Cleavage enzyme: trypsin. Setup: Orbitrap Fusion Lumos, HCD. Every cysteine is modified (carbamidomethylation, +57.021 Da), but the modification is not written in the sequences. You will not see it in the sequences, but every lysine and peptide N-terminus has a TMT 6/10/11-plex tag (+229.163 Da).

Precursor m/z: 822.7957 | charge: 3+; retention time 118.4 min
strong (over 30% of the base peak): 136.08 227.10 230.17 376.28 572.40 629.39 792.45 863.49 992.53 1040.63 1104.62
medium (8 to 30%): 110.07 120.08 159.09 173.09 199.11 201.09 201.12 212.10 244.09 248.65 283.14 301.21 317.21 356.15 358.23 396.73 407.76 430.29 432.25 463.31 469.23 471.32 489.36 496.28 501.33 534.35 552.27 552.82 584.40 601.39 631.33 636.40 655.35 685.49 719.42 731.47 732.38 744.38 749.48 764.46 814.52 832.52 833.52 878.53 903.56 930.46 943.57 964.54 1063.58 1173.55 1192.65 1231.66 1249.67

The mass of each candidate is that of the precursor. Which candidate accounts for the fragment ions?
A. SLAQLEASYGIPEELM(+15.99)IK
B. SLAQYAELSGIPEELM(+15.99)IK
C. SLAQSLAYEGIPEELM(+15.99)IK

Choice B, SLAQYAELSGIPEELM(+15.99)IK.

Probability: 99%
Explained peaks: b4 at 629.39, b7 at 992.53, y7-CH4SO at 1040.63, y1 at 376.28, tag ion at 230.17, imm Y at 136.08, b5 at 792.45, b6 at 863.49, y7 at 1104.62, internal PE at 227.10, y3-CH4SO at 572.40, y2 at 489.36, b3 at 501.33, internal PEE at 356.15, y4-CH4SO at 685.49, internal PE-CO at 199.11, b10 at 1249.67, a5 at 764.46, a7 at 964.54, b2 at 430.29, b10-H2O at 1231.66, y3 at 636.40, internal LS at 201.12, internal AE at 201.09, y6-CH4SO at 943.57, b9 at 1192.65, y5 at 878.53, y4-H2O at 731.47, internal AE-CO at 173.09, y4 at 749.48, y7++ at 552.82, internal IPEE at 469.23, b1 at 317.21, a4 at 601.39